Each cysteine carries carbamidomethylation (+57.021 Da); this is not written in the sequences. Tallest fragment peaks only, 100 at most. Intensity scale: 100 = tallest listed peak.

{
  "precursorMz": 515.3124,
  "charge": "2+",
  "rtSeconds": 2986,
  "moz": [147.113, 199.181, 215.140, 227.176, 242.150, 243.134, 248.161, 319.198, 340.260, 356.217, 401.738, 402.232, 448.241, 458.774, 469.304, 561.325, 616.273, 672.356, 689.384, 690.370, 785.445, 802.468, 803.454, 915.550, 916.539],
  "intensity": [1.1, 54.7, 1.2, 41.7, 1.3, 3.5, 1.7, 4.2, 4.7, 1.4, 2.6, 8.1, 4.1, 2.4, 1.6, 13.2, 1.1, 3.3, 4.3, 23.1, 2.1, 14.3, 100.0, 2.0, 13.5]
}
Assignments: 147.11 [y1]; 248.16 [y2]; 319.20 [y3]; 448.24 [y4]; 561.33 [y5]; 690.37 [y6]; 803.45 [y7]; 402.23 [y7^2+]; 916.54 [y8]; 458.77 [y8^2+]; 227.18 [b2]; 340.26 [b3]; 469.30 [b4]; 672.36 [y6-18]; 785.45 [y7-18]; 199.18 [a2]; 215.14 [int. LQ(deam)-28]; 243.13 [int. LQ(deam)]; 356.22 [int. LLQ(deam)]
What it could be:
#1 LLLQ(deam)LEATK (confidence 99%)
Cleavages seen: 8 of 8; Protein match: Dynactin subunit 2 (DCTN2, Q13561); Protein's organism: Homo sapiens; Order not fixed by the main ion series: none

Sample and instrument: The sample material stems from Homo sapiens. Enzyme: trypsin. Fragmentation was carried out by HCD.